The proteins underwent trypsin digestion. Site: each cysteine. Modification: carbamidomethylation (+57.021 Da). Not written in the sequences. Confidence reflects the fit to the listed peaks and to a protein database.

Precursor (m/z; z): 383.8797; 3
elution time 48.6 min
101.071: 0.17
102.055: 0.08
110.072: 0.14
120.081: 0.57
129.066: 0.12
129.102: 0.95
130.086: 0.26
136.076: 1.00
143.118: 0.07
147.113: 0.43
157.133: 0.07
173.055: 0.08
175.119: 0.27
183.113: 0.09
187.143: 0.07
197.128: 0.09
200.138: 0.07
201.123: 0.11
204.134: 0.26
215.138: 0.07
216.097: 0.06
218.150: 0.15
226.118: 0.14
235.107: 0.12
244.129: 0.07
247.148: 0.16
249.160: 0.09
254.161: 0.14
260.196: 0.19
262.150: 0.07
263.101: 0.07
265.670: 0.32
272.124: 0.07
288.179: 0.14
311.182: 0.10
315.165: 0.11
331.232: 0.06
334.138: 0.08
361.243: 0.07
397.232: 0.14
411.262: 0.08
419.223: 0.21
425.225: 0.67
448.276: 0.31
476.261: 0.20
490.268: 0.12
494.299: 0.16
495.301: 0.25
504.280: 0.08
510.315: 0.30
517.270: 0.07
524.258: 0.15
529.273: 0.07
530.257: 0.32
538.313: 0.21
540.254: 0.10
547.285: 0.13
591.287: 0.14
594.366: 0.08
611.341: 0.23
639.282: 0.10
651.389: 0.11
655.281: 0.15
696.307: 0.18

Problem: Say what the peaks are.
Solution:
147.113,y1
204.134,y2
419.223,y4
547.285,y5
490.268,b4
129.102,y1-H2O
130.086,y1-NH3
315.165,y3-NH3
529.273,y5-H2O
530.257,y5-NH3
517.270,y9-NH3++
504.280,int(KDFL)
101.071,imm Q
120.081,imm F

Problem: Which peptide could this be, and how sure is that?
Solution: VKDFLQSQGK
Match confidence: 0.99
Lower-ranked matches: none
Further peaks fit a co-eluting peptide: RPGNIYSTLK/3 at m/z 383.55, with b2 254.161, y2 260.196, b3 311.182, y3 361.243, b4 425.225, y4 448.276, b5 538.313, y5 611.341